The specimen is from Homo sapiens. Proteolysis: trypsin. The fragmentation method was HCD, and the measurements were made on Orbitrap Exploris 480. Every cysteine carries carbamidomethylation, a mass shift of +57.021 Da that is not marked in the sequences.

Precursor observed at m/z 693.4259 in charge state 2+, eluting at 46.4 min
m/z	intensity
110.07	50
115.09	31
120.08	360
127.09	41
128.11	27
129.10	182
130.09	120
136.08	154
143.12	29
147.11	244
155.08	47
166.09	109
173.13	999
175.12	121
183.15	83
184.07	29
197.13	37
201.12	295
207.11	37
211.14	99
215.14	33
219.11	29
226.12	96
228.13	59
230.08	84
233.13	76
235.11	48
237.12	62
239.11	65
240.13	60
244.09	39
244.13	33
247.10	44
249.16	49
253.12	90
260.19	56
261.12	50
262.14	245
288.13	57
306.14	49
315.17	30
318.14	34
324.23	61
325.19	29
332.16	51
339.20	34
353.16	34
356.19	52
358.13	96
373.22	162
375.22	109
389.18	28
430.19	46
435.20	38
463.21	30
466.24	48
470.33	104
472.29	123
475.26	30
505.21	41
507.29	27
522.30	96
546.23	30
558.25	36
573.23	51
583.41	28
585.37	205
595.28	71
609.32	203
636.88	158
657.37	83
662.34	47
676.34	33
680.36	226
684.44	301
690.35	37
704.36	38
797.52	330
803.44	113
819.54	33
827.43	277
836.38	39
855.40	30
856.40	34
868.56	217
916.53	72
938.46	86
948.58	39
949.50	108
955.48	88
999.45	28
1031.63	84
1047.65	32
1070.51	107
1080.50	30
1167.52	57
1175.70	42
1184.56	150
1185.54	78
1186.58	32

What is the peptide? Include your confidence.
LPQVEHVLPLLK
Confidence: very high
Alternative assignments: -

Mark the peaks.
147.11 [y1+], 260.19 [y2+], 470.33 [y4+], 583.41 [y5+], 819.54 [y7+], 948.58 [y8+], 1047.65 [y9+], 1175.70 [y10+], 636.88 [y11++], 211.14 [b2+], 339.20 [b3+], 803.44 [b7+], 916.53 [b8+], 507.29 [b9++], 129.10 [y1-H2O+], 130.09 [y1-NH3+], 183.15 [a2+], 110.07 [Imm-H]

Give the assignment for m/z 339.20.
m/z 339.20 is assigned as b3+, that is, the first 3 residues (LPQ), charge 1+.